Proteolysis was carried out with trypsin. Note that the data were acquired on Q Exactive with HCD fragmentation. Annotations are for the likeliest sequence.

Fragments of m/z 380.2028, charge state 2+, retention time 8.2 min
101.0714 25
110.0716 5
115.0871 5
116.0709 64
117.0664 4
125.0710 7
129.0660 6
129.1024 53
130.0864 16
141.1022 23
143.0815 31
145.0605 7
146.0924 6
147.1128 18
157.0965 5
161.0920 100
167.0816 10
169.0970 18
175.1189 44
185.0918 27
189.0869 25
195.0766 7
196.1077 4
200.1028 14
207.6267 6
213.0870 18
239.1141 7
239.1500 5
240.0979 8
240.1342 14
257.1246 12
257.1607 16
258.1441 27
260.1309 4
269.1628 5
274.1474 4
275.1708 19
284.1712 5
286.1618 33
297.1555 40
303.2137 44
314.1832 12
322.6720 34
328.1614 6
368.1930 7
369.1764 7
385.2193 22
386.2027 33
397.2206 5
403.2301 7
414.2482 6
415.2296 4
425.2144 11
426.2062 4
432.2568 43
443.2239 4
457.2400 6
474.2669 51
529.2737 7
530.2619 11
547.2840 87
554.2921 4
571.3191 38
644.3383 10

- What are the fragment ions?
  - y(1) +K, 147.1128
- y(2) +Q, 275.1708
- y(3) +Q, 403.2301
- y(4) +A, 474.2669
- y(5) +P, 571.3191
- y(5)^2, 286.1618
- b(2) +TS, 189.0869
- y(1)-H2O, 129.1024
- y(1)-NH3, 130.0864
- y(2)-H2O, 257.1607
- y(3)-H2O, 385.2193
- y(3)-NH3, 386.2027
- y(4)-NH3, 457.2400
- y(5)-NH3, 554.2921
- a(2), 161.0920
- a(3), 258.1441
- int. PAQ, 297.1555
- int. AQQ, 328.1614
- int. PAQQ, 425.2144
- immonium Q, 101.0714

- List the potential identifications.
  TSPAQQK - 0.99

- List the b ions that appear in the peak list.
  b2.

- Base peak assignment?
  The peak at m/z 161.0920 is the ion a(2), which here means the first 2 residues (TS), charge 1+, minus CO.